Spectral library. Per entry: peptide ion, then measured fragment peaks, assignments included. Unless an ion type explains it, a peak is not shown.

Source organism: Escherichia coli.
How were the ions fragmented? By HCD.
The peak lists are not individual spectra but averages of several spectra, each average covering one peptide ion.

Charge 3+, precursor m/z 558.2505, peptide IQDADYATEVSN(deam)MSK
129.103 48 y1-H2O+
130.087 18 y1-NH3+
136.076 100 immonium Y
147.113 41 y1+
155.081 12 internal AT-H2O
173.092 8 internal AT
187.108 6 internal VS
203.102 23 internal TE-CO
213.087 13 internal TE-H2O
216.098 7 internal QD-CO
216.135 16 y2-H2O+
219.080 11 internal MS
225.124 17 b2-NH3+
231.098 29 internal TE
234.145 66 y2+
242.150 37 b2+
244.093 17 internal QD
284.125 8 y5++
302.099 29 internal DAD
315.135 14 internal QDA
357.178 16 b3+
365.186 61 y3+
428.214 8 b4+
430.157 16 internal QDAD
465.163 11 internal DADY
475.218 8 y9-H2O++
480.213 48 y4+
543.242 28 b5+
549.232 11 y5-H2O+
567.245 91 y5+
666.314 58 y6+
678.309 6 a6+
706.305 15 b6+
777.346 16 b7+
795.358 23 y7+
896.407 19 y8+
949.433 15 y9-H2O+
Est. probability: 99%

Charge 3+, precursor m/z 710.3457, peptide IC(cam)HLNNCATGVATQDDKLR
101.071 12 immonium Q
110.072 97 immonium H
129.102 60 internal GV-CO
133.043 8 immonium C(cam)
141.066 8 internal TG-H2O
143.118 19 internal VA-CO
145.098 7 internal AT-CO
155.082 9 internal AT-H2O
157.098 10 internal GV
159.077 10 internal TG
171.113 9 internal VA
173.092 9 internal AT
175.119 54 y1+
223.156 15 internal HL-CO
229.093 8 internal NN
251.150 19 internal HL
288.203 16 y2+
298.097 14 internal C(cam)H
378.704 7 y6-H2O++
379.196 10 y6-NH3++
399.272 6 y3-NH3+
411.181 41 b3+
416.298 68 y3+
428.184 8 b7++
438.233 10 y7++
473.751 7 y8++
514.299 7 y4-NH3+
524.266 11 b4+
531.326 52 y4+
638.308 10 b5+
646.352 46 y5+
752.350 11 b6+
757.385 14 y6-NH3+
774.412 40 y6+
855.360 15 b7+
858.436 8 y7-NH3+
875.459 76 y7+
926.397 13 b8+
929.475 15 y8-NH3+
946.497 100 y8+
1045.563 10 y9+
1066.457 11 b10-H2O+
1084.465 20 b10+
1102.585 34 y10+
1203.632 17 y11+
Est. probability: 99%